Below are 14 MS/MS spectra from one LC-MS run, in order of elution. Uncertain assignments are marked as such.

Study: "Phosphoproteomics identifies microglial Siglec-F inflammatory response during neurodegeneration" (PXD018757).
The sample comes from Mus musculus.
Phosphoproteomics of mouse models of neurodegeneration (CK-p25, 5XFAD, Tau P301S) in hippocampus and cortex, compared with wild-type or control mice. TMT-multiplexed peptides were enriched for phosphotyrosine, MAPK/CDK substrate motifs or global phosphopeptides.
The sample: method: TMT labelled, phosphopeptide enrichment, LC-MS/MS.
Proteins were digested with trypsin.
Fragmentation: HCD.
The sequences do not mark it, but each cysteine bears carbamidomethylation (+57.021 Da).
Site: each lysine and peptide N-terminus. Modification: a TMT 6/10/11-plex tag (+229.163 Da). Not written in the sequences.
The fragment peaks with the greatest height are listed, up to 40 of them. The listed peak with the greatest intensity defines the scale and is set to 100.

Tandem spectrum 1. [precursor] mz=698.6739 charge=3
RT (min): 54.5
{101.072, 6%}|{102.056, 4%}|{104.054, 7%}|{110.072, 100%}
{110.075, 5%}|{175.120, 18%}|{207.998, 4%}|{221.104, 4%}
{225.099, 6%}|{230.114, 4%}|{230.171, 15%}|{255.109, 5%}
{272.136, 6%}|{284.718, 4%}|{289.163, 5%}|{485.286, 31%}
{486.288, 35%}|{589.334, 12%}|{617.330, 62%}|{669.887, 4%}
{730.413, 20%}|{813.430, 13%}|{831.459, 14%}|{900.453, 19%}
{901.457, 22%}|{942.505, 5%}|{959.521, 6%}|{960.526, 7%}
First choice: AGAGMITQHSSTAS[Phospho]PVNR
Assignment confidence: 0.80
Could also be: AGAGMITQHSS[Phospho]TASPVNR (confidence 0.10); AGAGMITQHSST[Phospho]ASPVNR (confidence 0.10)
These differ only in where the modification sits.
Organism: Mus musculus
Observed mass: 2093.000 Da
Matched peaks (first sequence): imm. Q 101.072 | imm. M 104.054 | imm. H 110.072 | y1+ 175.120 | internal-HS 225.099 | internal-TQ 230.114 | intact tag 230.171 | y2-NH3+ 272.136 | y2+ 289.163 | y4+ 485.286 | b4+ 486.288 | a5+ 589.334 | b5+ 617.330 | b6+ 730.413 | y8-H3PO4+ 813.430 | b7+ 831.459 | y9-H3PO4+ 900.453 | y9-H3PO4+ iso1 901.457 | b8+ 959.521 | b8+ iso1 960.526

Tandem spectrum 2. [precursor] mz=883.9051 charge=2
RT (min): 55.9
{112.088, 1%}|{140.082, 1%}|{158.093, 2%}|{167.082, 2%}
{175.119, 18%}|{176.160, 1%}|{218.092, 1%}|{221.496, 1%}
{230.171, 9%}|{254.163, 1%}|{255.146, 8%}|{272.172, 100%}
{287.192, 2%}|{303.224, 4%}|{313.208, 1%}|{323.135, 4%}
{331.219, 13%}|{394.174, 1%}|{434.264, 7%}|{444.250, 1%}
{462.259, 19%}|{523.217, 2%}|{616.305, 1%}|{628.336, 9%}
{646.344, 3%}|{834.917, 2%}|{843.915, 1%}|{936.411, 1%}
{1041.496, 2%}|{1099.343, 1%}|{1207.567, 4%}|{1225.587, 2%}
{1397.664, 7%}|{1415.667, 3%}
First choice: TMPS[Phospho]PQAETQDPR
Assignment confidence: 0.98
Mods: phosphorylation on S4
Calculated mass: 1765.7909 Da
Bond coverage: 6 of 12
Organism: Mus musculus
Observed mass: 1765.796 Da
Matched peaks: imm. R-NH3 112.088 | y1-NH3+ 158.093 | y1+ 175.119 | intact tag 230.171 | y2-H2O+ 254.163 | y2-NH3+ 255.146 | y2+ 272.172 | a1+ 303.224 | b1+ 331.219 | a2+ 434.264 | b2-H2O+ 444.250 | b2+ 462.259 | y5+ 616.305 | b4-H3PO4+ 628.336 | prec-H3PO4++ 834.917 | y9+ 1041.496 | y11-H3PO4+ 1207.567 | b11-H3PO4+ 1397.664

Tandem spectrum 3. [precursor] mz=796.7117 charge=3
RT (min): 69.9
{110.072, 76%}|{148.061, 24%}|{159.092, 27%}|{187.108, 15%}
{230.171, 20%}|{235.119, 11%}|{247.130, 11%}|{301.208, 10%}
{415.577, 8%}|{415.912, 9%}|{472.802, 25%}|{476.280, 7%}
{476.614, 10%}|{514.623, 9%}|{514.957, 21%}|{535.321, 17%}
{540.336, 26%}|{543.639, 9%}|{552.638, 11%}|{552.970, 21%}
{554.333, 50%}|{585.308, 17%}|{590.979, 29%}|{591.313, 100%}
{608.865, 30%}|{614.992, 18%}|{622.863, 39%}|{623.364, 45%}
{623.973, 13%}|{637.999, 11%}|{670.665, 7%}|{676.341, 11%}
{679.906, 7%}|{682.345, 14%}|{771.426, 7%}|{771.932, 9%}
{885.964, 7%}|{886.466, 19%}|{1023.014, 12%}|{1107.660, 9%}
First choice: VKGSNYHLS[Phospho]DNDASDVE
Assignment confidence: 0.85
Mods: phosphorylation on S9
Calculated mass: 2387.1048 Da
Bond coverage: 5 of 16
Organism: Mus musculus
Observed mass: 2387.113 Da
Matched peaks: imm. H 110.072 | y1+ 148.061 | intact tag 230.171 | y2+ 247.130 | b5++ 472.802 | b6++ 554.333 | b7++ 622.863 | b7++ iso1 623.364 | b10-H3PO4++ 771.426 | b10-H3PO4++ iso1 771.932 | b12-H3PO4++ 885.964 | b6+ 1107.660

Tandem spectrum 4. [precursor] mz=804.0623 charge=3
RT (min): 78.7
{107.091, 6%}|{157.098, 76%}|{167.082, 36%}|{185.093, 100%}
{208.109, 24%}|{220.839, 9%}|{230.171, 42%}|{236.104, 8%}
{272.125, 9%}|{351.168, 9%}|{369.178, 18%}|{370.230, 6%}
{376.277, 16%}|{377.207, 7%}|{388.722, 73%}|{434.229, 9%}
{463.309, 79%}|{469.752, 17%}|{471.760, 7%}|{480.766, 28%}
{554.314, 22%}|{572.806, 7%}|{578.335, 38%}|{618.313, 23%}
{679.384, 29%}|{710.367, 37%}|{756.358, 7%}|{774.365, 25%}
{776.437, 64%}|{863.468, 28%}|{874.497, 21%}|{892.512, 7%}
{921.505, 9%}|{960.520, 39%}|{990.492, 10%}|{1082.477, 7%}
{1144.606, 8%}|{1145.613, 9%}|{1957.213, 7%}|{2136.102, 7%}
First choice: M[Oxidation]GPSSS[Phospho]PIPSPSPSPTDSK
Assignment confidence: 0.80
Could also be: M[Oxidation]GPSS[Phospho]SPIPSPSPSPTDSK (confidence 0.20)
These differ only in where the modification sits.
Organism: Mus musculus
Observed mass: 2409.165 Da
Matched peaks (first sequence): internal-PS-CO 157.098 | internal-PS-H2O 167.082 | internal-PS 185.093 | intact tag 230.171 | internal-PSS 272.125 | internal-PSPS 369.178 | b2-CH4SO+ 370.230 | y1+ 376.277 | b1+ 377.207 | y5++ 388.722 | b2+ 434.229 | y2+ 463.309 | y7-H2O++ 471.760 | y7++ 480.766 | b4-CH4SO+ 554.314 | y9++ 572.806 | y3+ 578.335 | b4+ 618.313 | y4+ 679.384 | b6-H3PO4+ 774.365 | y5+ 776.437 | y6+ 863.468 | y7+ 960.520 | b8+ 1082.477 | y9+ 1144.606 | y9+ iso1 1145.613

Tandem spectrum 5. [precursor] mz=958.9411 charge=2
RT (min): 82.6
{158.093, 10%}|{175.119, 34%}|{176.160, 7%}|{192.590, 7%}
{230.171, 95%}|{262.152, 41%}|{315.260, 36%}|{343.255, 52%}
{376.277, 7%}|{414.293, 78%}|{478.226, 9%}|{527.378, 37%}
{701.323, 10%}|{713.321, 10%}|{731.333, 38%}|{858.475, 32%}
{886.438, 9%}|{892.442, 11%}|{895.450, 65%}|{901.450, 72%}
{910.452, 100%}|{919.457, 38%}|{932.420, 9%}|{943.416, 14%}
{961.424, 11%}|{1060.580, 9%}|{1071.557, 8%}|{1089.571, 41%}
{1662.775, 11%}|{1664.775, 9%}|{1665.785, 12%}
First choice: LALSEDTEPSS[Phospho]SESR
Assignment confidence: 0.50
Could also be: LALSEDTEPS[Phospho]SSESR (confidence 0.40); LALSEDTEPSSS[Phospho]ESR (confidence 0.10)
These differ only in where the modification sits.
Organism: Mus musculus
Observed mass: 1915.868 Da
Matched peaks (first sequence): y1-NH3+ 158.093 | y1+ 175.119 | intact tag 230.171 | y2+ 262.152 | a1+ 315.260 | b1+ 343.255 | b2+ 414.293 | y4+ 478.226 | b3+ 527.378 | y7-H3PO4+ 731.333 | b6+ 858.475 | y9-H3PO4+ 961.424

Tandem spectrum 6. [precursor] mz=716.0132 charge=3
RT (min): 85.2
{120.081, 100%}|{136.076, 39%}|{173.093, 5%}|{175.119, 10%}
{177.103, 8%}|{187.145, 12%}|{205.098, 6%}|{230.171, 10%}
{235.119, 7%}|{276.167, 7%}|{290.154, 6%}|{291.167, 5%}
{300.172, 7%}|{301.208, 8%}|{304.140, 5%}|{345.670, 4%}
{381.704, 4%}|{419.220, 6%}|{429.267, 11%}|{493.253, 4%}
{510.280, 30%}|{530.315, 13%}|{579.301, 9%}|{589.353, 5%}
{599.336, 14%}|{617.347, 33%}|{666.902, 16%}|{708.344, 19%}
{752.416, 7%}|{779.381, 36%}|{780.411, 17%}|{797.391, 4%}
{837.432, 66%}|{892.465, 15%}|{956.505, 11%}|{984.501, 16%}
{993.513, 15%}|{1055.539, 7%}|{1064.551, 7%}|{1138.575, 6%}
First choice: AQTSYGFATLAES[Phospho]PHTR
Assignment confidence: 0.99
Mods: phosphorylation on S13
Calculated mass: 2145.0095 Da
Bond coverage: 11 of 16
Organism: Mus musculus
Observed mass: 2145.018 Da
Matched peaks: imm. F 120.081 | imm. Y 136.076 | internal-AT 173.093 | y1+ 175.119 | internal-GF-CO 177.103 | internal-GF 205.098 | intact tag 230.171 | internal-PH 235.119 | y2+ 276.167 | y5-H3PO4++ 290.154 | b1+ 301.208 | b2+ 429.267 | y4-NH3+ 493.253 | y4+ 510.280 | b3+ 530.315 | y5-H3PO4+ 579.301 | a4+ 589.353 | b4-H2O+ 599.336 | b4+ 617.347 | y6-H3PO4+ 708.344 | a5+ 752.416 | y7-H3PO4+ 779.381 | b5+ 780.411 | b6+ 837.432 | y8-H3PO4+ 892.465 | a7+ 956.505 | b7+ 984.501 | y9-H3PO4+ 993.513 | b8+ 1055.539 | y10-H3PO4+ 1064.551 | b9-H2O+ 1138.575

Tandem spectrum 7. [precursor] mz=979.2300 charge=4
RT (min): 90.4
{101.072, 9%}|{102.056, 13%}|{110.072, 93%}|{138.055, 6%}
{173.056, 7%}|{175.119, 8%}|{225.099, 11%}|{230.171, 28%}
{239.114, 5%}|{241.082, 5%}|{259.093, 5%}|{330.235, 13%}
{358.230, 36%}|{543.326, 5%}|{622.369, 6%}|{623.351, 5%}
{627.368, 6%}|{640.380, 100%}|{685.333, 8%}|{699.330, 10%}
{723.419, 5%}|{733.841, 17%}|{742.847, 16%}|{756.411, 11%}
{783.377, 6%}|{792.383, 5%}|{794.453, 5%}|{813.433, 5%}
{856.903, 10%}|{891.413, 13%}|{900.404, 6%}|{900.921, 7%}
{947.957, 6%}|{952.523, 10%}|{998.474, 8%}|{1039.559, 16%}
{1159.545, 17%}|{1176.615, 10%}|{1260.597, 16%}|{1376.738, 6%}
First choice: QPTAEGSGSDTHSVESLTAQNLSLHSGTAT[Phospho]PPLTGR
Assignment confidence: 0.98
Mods: phosphorylation on T30
Calculated mass: 3912.8694 Da
Bond coverage: 13 of 35
Observed mass: 3912.891 Da
Matched peaks: imm. Q 101.072 | imm. E 102.056 | imm. H 110.072 | y1+ 175.119 | internal-HS 225.099 | intact tag 230.171 | internal-TH 239.114 | a1+ 330.235 | b1+ 358.230 | y5+ 543.326 | y6-H2O+ 622.369 | y6-NH3+ 623.351 | b4+ 627.368 | y6+ 640.380 | y13-H2O++ 685.333 | b12++ 699.330 | y7-H3PO4+ 723.419 | b13-H2O++ 733.841 | b13++ 742.847 | b5+ 756.411 | b14-H2O++ 783.377 | b14++ 792.383 | y8-H3PO4+ 794.453 | b6+ 813.433 | b15++ 856.903 | b16-H2O++ 891.413 | b17-H2O++ 947.957 | y10-H3PO4+ 952.523 | b18-H2O++ 998.474 | y11-H3PO4+ 1039.559 | b10+ 1159.545 | y12-H3PO4+ 1176.615 | b11+ 1260.597 | y14-H3PO4+ 1376.738

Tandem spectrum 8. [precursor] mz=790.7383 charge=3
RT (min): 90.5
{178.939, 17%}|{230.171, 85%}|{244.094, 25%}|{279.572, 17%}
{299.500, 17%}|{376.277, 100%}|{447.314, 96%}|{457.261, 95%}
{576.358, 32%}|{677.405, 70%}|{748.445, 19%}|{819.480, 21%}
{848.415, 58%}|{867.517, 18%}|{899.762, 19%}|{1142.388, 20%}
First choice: TGS[Phospho]PLTVATGNDQAATEAK
Assignment confidence: 0.80
Could also be: T[Phospho]GSPLTVATGNDQAATEAK (confidence 0.05)
These differ only in where the modification sits.
Organism: Mus musculus
Observed mass: 2369.193 Da
Matched peaks (first sequence): intact tag 230.171 | internal-DQ 244.094 | y1+ 376.277 | y2+ 447.314 | b3-H3PO4+ 457.261 | y3+ 576.358 | y4+ 677.405 | y5+ 748.445 | y6+ 819.480 | b6-H2O+ 848.415 | b7-H3PO4+ 867.517

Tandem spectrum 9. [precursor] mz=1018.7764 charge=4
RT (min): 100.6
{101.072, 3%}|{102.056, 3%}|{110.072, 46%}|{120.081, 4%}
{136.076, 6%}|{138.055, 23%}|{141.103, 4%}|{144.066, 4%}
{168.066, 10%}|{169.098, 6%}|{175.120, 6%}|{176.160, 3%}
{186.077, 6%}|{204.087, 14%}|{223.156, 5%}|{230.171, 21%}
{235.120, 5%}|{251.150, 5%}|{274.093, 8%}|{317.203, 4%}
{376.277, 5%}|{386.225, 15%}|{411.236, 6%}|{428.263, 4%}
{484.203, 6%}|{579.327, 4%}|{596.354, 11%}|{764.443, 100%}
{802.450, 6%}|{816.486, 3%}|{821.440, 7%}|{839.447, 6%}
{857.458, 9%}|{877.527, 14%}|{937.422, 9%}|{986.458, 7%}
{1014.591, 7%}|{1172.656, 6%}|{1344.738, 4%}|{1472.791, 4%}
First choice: SS[Phospho]PQLDPLRKS[Phospho]PTM[Oxidation]EQAVQTASAHLPAPAPVGR
Assignment confidence: 0.75
Could also be: SS[Phospho]PQLDPLRKSPT[Phospho]M[Oxidation]EQAVQTASAHLPAPAPVGR (confidence 0.15)
These differ only in where the modification sits.
Organism: Mus musculus
Observed mass: 4071.076 Da
Matched peaks (first sequence): imm. Q 101.072 | imm. E 102.056 | imm. H 110.072 | internal-PA-CO 141.103 | internal-PA 169.098 | y1+ 175.120 | internal-HL-CO 223.156 | intact tag 230.171 | internal-HL 251.150 | b1+ 317.203 | b2-H3PO4+ 386.225 | y4-NH3+ 411.236 | y4+ 428.263 | b2+ 484.203 | y6-NH3+ 579.327 | y6+ 596.354 | y8+ 764.443 | b6-H3PO4+ 839.447 | y9+ 877.527 | b6+ 937.422 | y10+ 1014.591 | y12+ 1172.656 | y14+ 1344.738 | y15+ 1472.791

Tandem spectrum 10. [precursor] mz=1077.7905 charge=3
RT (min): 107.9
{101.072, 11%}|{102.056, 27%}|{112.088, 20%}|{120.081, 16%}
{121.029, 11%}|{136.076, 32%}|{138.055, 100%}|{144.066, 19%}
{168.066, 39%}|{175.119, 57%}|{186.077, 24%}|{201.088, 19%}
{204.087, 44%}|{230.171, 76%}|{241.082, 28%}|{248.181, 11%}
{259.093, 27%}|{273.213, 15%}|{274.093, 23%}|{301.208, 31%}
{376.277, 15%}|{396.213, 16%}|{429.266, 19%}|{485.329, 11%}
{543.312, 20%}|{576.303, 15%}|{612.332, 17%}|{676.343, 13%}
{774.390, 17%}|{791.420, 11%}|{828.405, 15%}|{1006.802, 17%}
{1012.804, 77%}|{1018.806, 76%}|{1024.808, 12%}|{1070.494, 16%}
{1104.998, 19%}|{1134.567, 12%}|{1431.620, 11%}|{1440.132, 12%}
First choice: AQNS[Phospho]TDS[Phospho]AAEEEEEAEAAAFPEAYRR
Assignment confidence: 0.65
Could also be: AQNST[Phospho]DS[Phospho]AAEEEEEAEAAAFPEAYRR (confidence 0.25)
These differ only in where the modification sits.
Organism: Mus musculus
Observed mass: 3230.350 Da
Matched peaks (first sequence): imm. Q 101.072 | imm. E 102.056 | imm. R-NH3 112.088 | imm. F 120.081 | imm. Y 136.076 | y1+ 175.119 | intact tag 230.171 | a1+ 273.213 | b1+ 301.208 | y6++ 396.213 | b2+ 429.266 | b3+ 543.312 | y10++ 576.303 | b4-H3PO4+ 612.332 | y12++ 676.343 | y6-NH3+ 774.390 | y6+ 791.420 | b6-H3PO4+ 828.405 | y10-NH3+ 1134.567

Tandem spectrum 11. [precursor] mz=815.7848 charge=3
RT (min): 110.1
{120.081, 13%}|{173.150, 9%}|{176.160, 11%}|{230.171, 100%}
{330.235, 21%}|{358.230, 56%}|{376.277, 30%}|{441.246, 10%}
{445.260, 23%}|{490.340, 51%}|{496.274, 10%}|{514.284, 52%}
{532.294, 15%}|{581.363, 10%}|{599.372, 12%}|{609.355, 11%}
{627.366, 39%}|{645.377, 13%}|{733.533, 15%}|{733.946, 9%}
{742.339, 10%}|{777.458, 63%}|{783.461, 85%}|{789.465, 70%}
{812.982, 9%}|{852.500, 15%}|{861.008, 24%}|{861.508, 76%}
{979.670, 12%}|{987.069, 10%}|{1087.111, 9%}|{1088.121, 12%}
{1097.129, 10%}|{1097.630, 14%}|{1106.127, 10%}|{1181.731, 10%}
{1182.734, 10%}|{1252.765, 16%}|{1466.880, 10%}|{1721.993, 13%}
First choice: QSSLPGT[Phospho]GGVASDFVKK
Assignment confidence: 0.95
Could also be: QSS[Phospho]LPGTGGVASDFVKK (confidence 0.05)
These differ only in where the modification sits.
Mods: phosphorylation on T7
Calculated mass: 2444.3285 Da
Bond coverage: 9 of 16
Organism: Mus musculus
Observed mass: 2444.333 Da
Matched peaks (first sequence): imm. F 120.081 | intact tag 230.171 | a1+ 330.235 | b1+ 358.230 | y1+ 376.277 | b2+ 445.260 | y4++ 490.340 | b3-H2O+ 514.284 | b3+ 532.294 | b4-H2O+ 627.366 | b4+ 645.377 | y2+ 733.533 | y4+ 979.670 | y6+ 1181.731 | y6+ iso1 1182.734 | y7+ 1252.765

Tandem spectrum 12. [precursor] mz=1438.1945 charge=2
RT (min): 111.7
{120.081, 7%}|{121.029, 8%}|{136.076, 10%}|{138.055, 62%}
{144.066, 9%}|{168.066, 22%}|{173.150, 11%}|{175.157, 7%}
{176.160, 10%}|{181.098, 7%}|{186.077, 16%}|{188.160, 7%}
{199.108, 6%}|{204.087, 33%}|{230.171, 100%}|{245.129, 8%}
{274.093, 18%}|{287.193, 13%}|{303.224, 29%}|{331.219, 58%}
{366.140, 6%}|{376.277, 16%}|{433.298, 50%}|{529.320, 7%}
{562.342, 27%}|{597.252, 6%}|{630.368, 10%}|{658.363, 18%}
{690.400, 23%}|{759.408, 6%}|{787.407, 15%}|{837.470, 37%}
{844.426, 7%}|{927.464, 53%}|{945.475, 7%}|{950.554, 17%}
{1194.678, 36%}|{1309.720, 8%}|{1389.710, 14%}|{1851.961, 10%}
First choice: TPTEEGTPTS[Phospho]EQNPFLFQEGK
Assignment confidence: 0.45
Could also be: TPTEEGTPT[Phospho]SEQNPFLFQEGK (confidence 0.35); TPTEEGT[Phospho]PTSEQNPFLFQEGK (confidence 0.20)
These differ only in where the modification sits.
Organism: Mus musculus
Observed mass: 2874.374 Da
Matched peaks (first sequence): imm. F 120.081 | internal-PT-H2O 181.098 | internal-PT 199.108 | intact tag 230.171 | internal-PF 245.129 | a1+ 303.224 | b1+ 331.219 | y1+ 376.277 | y2+ 433.298 | b3+ 529.320 | y3+ 562.342 | a4+ 630.368 | b4+ 658.363 | y4+ 690.400 | a5+ 759.408 | b5+ 787.407 | y5+ 837.470 | b6+ 844.426 | b7-H2O+ 927.464 | b7+ 945.475 | y6+ 950.554 | y8+ 1194.678

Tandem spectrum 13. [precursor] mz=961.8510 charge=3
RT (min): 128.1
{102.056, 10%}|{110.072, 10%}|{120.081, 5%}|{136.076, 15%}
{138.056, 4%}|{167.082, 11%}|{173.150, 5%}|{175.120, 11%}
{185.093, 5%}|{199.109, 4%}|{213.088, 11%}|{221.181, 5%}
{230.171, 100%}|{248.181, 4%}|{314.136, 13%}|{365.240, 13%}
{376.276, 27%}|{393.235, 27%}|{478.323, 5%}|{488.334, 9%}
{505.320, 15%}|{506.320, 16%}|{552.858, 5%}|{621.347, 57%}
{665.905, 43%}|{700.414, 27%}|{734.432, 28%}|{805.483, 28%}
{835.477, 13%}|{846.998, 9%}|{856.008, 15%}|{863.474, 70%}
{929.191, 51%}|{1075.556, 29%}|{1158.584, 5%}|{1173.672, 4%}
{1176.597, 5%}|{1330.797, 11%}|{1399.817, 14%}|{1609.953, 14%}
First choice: YIDLEPDTPLS[Phospho]PEELKEK
Assignment confidence: 0.99
Mods: phosphorylation on S11
Calculated mass: 2882.5175 Da
Bond coverage: 12 of 17
Organism: Mus musculus
Observed mass: 2882.531 Da
Matched peaks: imm. E 102.056 | imm. Y 136.076 | internal-PD-CO 185.093 | internal-TP 199.109 | internal-PD 213.088 | intact tag 230.171 | internal-PDT 314.136 | a1+ 365.240 | y1+ 376.276 | b1+ 393.235 | a2+ 478.323 | y4++ 488.334 | y2+ 505.320 | b2+ 506.320 | y5++ 552.858 | b3+ 621.347 | y7++ 665.905 | y8-H3PO4++ 700.414 | b4+ 734.432 | y10-H3PO4++ 805.483 | a5+ 835.477 | y11-H3PO4++ 856.008 | b5+ 863.474 | prec-H3PO4+++ 929.191 | b7+ 1075.556 | b8-H2O+ 1158.584 | b8+ 1176.597 | y7+ 1330.797 | y8-H3PO4+ 1399.817 | y10-H3PO4+ 1609.953

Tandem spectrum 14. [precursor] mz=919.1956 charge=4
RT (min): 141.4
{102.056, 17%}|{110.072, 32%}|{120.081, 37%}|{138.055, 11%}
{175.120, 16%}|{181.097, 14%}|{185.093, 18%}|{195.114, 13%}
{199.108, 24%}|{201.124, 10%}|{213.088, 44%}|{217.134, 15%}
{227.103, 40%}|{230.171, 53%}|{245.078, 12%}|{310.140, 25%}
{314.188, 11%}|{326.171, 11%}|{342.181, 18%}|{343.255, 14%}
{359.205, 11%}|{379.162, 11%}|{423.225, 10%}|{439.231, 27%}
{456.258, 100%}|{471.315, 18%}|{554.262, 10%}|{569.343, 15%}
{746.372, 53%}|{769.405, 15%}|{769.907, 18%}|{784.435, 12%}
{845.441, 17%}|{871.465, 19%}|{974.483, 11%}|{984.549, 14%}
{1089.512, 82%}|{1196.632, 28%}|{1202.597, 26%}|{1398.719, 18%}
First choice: LQCDVEDIIT[Phospho]PEPETSPPFPDLSSQLPPSR
Assignment confidence: 0.65
Could also be: LQCDVEDIITPEPETS[Phospho]PPFPDLSSQLPPSR (confidence 0.30); LQCDVEDIITPEPET[Phospho]SPPFPDLSSQLPPSR (confidence 0.05)
These differ only in where the modification sits.
Organism: Mus musculus
Observed mass: 3672.753 Da
Matched peaks (first sequence): imm. E 102.056 | imm. F 120.081 | y1+ 175.120 | internal-SP 185.093 | internal-PP 195.114 | internal-PE-CO 199.108 | internal-LS 201.124 | internal-PD 213.088 | internal-PE 227.103 | intact tag 230.171 | internal-ED 245.078 | internal-PDL 326.171 | y3-NH3+ 342.181 | b1+ 343.255 | y3+ 359.205 | y4-NH3+ 439.231 | y4+ 456.258 | b2+ 471.315 | internal-PPFPD 554.262 | y5+ 569.343 | b4+ 746.372 | y14++ 769.405 | y14++ iso1 769.907 | y7+ 784.435 | b5+ 845.441 | y8+ 871.465 | b6+ 974.483 | y9+ 984.549 | b7+ 1089.512 | y11+ 1196.632 | b8+ 1202.597 | b10-H3PO4+ 1398.719